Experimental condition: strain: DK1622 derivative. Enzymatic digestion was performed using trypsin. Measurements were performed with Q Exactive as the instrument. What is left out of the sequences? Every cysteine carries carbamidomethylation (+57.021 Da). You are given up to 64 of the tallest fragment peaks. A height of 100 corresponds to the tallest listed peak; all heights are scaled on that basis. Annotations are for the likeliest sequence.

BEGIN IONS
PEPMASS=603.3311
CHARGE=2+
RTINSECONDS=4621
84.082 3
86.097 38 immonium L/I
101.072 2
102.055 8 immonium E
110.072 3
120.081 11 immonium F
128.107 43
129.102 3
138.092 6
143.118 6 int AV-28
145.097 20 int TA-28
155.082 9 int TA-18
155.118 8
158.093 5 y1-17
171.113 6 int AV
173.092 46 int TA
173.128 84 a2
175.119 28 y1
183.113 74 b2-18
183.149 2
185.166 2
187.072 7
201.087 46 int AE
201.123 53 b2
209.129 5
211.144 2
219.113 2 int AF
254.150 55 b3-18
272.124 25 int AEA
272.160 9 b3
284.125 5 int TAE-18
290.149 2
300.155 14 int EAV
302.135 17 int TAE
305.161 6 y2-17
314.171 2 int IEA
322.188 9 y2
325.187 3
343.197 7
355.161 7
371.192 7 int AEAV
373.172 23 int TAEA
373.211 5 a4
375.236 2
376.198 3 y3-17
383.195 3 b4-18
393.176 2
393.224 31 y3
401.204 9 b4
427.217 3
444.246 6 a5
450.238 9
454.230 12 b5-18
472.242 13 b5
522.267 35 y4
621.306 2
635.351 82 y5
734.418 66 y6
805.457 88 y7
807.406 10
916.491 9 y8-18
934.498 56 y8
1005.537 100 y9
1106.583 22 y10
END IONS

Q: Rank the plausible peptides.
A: VTAEAVIEAFR 99%